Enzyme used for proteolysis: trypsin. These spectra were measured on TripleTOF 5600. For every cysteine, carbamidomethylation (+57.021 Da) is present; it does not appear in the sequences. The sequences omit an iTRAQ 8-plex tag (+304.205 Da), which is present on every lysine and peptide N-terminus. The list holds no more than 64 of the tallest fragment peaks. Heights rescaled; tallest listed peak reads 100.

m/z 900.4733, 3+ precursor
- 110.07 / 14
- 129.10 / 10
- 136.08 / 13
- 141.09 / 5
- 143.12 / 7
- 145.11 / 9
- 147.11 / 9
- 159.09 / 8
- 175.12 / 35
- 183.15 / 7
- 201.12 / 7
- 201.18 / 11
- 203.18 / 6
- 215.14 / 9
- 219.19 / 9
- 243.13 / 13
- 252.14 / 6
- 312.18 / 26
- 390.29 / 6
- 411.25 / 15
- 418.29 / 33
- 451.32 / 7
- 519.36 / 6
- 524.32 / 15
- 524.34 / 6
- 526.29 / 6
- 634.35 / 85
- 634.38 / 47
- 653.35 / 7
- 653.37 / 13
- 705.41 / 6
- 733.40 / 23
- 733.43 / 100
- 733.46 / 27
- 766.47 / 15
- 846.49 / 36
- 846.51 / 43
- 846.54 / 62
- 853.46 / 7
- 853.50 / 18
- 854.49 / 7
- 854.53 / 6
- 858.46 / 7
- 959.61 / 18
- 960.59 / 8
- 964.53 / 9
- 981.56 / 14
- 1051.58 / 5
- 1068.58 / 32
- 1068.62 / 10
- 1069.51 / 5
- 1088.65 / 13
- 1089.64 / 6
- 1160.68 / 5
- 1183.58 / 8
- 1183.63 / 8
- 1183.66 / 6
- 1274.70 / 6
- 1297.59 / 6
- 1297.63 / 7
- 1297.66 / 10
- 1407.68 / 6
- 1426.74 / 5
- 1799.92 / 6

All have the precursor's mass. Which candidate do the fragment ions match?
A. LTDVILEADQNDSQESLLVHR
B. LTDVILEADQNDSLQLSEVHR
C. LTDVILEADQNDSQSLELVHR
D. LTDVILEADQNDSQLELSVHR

Option C. Ion matches (b and y): 15 for A, 14 for B, 17 for C and 15 for D.

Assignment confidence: 99%
Annotated peaks: 110.07 [imm(H)], 175.12 [y1], 201.12 [int. SL], 215.14 [int. LE-CO], 243.13 [int. LE], 312.18 [y2], 411.25 [y3], 418.29 [b1], 634.38 [b3], 653.37 [y5], 733.43 [b4], 766.47 [y6], 846.51 [b5], 853.50 [y7], 959.61 [b6], 964.53 [y8-NH3], 981.56 [y8], 1068.58 [y9], 1088.65 [b7], 1183.63 [y10], 1274.70 [b9], 1297.66 [y11], 1407.68 [y12-H2O]